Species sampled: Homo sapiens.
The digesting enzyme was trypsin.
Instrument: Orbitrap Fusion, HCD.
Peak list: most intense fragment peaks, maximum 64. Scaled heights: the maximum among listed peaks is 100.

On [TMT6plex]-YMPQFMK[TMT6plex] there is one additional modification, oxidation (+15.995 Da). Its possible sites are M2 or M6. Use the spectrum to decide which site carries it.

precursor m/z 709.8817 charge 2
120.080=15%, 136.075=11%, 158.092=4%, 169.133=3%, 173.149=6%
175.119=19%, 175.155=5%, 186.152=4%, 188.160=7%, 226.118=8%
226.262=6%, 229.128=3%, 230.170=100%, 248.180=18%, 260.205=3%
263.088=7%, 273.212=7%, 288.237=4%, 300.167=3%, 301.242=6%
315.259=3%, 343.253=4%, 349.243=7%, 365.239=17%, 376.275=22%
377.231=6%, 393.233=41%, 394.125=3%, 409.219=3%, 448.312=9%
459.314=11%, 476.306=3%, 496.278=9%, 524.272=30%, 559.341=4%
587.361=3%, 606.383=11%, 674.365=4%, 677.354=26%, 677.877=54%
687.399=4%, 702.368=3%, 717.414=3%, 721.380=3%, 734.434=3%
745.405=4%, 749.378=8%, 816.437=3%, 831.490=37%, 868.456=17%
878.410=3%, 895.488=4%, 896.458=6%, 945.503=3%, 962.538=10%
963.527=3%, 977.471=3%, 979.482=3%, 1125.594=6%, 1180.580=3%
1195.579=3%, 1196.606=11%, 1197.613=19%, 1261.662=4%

M6 fits b2 at 524.272, b4 at 749.378 and b5 at 896.458; the alternative, M2, fails to. So it is M6: [TMT6plex]-YMPQFM[Oxidation]K[TMT6plex].

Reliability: 0.98
Marked peaks:
| m/z | ion |
|---|---|
| 120.080 | imm F |
| 136.075 | imm Y |
| 230.170 | tag ion |
| 365.239 | a1 |
| 376.275 | y1 |
| 393.233 | b1 |
| 459.314 | y2-CH4SO |
| 496.278 | a2 |
| 524.272 | b2 |
| 606.383 | y3-CH4SO |
| 677.877 | parent-CH4SO^2 |
| 734.434 | y4-CH4SO |
| 749.378 | b4 |
| 831.490 | y5-CH4SO |
| 868.456 | a5 |
| 895.488 | y5 |
| 896.458 | b5 |
| 979.482 | b6-CH4SO |